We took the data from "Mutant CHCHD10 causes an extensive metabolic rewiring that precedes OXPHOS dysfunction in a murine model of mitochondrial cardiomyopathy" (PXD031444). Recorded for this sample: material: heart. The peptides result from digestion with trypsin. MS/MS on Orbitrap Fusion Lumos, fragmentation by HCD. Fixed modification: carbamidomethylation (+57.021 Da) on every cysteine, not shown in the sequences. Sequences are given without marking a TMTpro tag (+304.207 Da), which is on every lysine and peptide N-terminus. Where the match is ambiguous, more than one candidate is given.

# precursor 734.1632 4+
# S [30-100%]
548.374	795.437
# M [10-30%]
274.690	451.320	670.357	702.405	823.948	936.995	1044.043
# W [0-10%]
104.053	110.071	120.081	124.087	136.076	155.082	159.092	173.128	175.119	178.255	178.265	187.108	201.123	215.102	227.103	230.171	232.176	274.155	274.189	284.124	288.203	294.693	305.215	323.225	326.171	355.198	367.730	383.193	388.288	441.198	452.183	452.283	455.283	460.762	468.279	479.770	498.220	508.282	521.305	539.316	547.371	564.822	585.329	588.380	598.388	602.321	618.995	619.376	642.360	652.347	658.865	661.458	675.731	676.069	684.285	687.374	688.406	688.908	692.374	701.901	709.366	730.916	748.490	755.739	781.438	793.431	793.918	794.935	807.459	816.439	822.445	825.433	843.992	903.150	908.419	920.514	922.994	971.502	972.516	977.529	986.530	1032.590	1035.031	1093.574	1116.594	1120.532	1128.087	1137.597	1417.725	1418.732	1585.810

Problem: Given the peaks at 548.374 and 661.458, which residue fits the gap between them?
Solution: The difference is 113.084, which corresponds to leucine or isoleucine (L/I), residue mass 113.084.

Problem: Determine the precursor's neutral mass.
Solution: Using (m/z − 1.00728) × 4, the mass is 2932.624 Da.

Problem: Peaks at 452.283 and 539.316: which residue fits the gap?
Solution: Observed difference: 87.033. Matching residue: serine (S). Residue mass: 87.032.

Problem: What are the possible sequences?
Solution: FSMPGFKGEGPEVDVSLPK
P(correct): 99%
Also possible: none close

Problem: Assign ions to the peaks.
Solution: 548.374: y2, 795.437: b9 2+, 702.405: b7 2+, 274.690: y2 2+, 451.320: y1, 670.357: b3, 823.948: b10 2+, 1044.043: b14 2+, 936.995: b12 2+, 1128.087: b16-H2O 2+, 539.316: b2, 305.215: cleaved tag, 284.124: int(EGP), 748.490: y4, 227.103: int(PE), 441.198: int(PEVD), 452.283: b1, 730.916: b8 2+, 986.530: b13 2+, 155.082: int(PG), 652.347: b3-H2O, 120.081: imm(F), 642.360: a3, 187.108: int(VS), 661.458: y3, 920.514: int(PGFKGE), 1093.574: b15 2+, 383.193: int(GPEV), 971.502: b6, 326.171: int(PEV), 977.529: b13-H2O 2+, 173.128: int(SL-CO), 521.305: b2-H2O, 1035.031: b14-H2O 2+, 619.376: int(KGE), 104.053: imm(M), 201.123: int(SL), 215.102: int(VD)

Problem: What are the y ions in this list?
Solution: y1, y2, y3 and y4.

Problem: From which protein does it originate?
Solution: AHNAK nucleoprotein (Ahnak, E9Q616), residues 3338 to 3356.